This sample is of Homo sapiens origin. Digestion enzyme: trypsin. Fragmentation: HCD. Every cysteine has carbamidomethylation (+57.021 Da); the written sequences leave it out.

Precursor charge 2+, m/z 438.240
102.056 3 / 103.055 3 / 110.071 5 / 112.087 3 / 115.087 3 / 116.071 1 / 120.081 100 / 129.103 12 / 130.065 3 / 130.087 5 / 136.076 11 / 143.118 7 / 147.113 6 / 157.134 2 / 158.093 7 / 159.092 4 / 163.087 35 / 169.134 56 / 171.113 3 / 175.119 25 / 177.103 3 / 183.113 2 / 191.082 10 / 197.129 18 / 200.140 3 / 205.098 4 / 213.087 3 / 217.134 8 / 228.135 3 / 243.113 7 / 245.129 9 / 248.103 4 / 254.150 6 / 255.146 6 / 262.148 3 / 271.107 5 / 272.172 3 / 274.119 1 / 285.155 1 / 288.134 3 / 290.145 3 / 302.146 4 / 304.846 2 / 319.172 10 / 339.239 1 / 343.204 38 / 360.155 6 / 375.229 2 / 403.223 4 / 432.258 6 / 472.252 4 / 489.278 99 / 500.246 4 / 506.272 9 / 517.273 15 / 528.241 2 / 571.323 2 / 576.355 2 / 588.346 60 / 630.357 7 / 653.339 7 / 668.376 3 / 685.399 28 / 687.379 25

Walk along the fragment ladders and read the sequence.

The precursor is at m/z 438.240, its charge is 2+, and its neutral mass is 874.465 Da.

From a start of water plus a proton (19.018), the y ions read from the C-terminal end:
y1 175.119: +156.101 = R
y2 262.148: +87.029 = S
y3 319.172: +57.024 = G
y4 432.258: +113.086 = L/I
y5 489.278: +57.020 = G
y6 588.346: +99.068 = V
y7 685.399: +97.053 = P
From the last y ion to the intact peptide (MH+): 190.07 = F with the terminal +43.01

We read the b series from the N-terminus, starting from a proton (1.007):
b1 191.082: +190.075 = F with the terminal +43.01
b2 288.134: +97.052 = P

The spectrum is assigned to (carb)-FPVGLGSR, calculated mass 874.466 Da. Telling L from I takes more than these masses.

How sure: high, 99%
Identified fragments:
  112.09 imm(R-NH3)
  120.08 imm(F)
  143.12 GL-CO internal
  158.09 y1-NH3
  163.09 a1
  169.13 PV-CO internal
  171.11 GL internal
  175.12 y1
  191.08 b1
  197.13 PV internal
  228.14 GLG internal
  254.15 PVG internal
  262.15 y2
  288.13 b2
  302.15 y3-NH3
  319.17 y3
  343.20 y7++
  432.26 y4
  472.25 y5-NH3
  489.28 y5
  571.32 y6-NH3
  588.35 y6
  668.38 y7-NH3
  685.40 y7